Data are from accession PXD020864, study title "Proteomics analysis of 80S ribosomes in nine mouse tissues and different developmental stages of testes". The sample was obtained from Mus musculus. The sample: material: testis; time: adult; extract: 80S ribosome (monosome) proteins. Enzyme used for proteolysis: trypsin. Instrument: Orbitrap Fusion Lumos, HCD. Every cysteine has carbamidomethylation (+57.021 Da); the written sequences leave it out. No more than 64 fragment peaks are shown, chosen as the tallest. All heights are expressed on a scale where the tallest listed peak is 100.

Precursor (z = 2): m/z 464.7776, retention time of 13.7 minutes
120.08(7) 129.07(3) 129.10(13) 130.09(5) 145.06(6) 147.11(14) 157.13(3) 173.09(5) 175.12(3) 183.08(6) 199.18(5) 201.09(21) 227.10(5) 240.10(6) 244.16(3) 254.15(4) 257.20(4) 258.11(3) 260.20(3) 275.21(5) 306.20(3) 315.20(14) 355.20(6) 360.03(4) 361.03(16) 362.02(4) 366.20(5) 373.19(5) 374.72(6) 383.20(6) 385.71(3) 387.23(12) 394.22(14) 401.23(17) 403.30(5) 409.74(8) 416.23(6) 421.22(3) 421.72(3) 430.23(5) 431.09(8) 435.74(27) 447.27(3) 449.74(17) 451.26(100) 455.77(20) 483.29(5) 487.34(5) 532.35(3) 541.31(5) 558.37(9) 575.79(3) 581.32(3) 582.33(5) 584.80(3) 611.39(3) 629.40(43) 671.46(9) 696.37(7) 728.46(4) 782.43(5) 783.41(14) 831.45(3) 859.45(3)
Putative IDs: {"EAVPEKKK": "99%"}
Calculated monoisotopic mass: 927.5389 Da; Mass error: +1.8 ppm; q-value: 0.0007; Observed mass: 927.541 Da
Assigned peaks:
ion	m/z
y1-18	129.10
y1-17	130.09
y1	147.11
a2	173.09
b2-18	183.08
b2	201.09
y2-18	257.20
y2	275.21
y5-18^2	306.20
y5^2	315.20
internal PEK	355.20
y3	403.30
p-18^2	455.77
internal PEKK	483.29
y4	532.35
y5-18	611.39
y5	629.40
y6	728.46